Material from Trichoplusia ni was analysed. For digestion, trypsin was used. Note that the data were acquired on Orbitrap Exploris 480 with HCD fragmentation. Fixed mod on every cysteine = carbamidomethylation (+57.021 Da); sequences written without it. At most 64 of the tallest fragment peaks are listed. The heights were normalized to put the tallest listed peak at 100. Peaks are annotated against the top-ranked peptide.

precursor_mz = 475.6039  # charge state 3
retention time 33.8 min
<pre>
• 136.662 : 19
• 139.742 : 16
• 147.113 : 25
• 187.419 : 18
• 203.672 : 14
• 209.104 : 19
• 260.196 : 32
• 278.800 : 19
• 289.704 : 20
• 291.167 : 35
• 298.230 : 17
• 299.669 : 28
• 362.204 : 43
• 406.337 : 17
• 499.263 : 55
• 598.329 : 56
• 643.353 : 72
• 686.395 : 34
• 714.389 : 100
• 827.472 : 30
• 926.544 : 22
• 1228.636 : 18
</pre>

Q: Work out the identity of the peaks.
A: 147.11 is y1 +K | 291.17 is y3 +SG | 362.20 is y4 +A | 499.26 is y5 +H | 598.33 is y6 +V | 299.67 is y6++ | 643.35 is b6 | 714.39 is b7 +A | 827.47 is b8 +L | 926.54 is b9 +V | 686.40 is a7 | 209.10 is internal-HA

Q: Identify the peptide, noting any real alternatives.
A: TRLASNALVHASGK (near certain, 99%)

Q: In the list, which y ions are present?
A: y1, y3, y4, y5 and y6.

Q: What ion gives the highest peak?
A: It is b7 at m/z 714.389: the first 7 residues (TRLASNA), charge 1+.

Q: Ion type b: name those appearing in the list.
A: b6, b7, b8 and b9.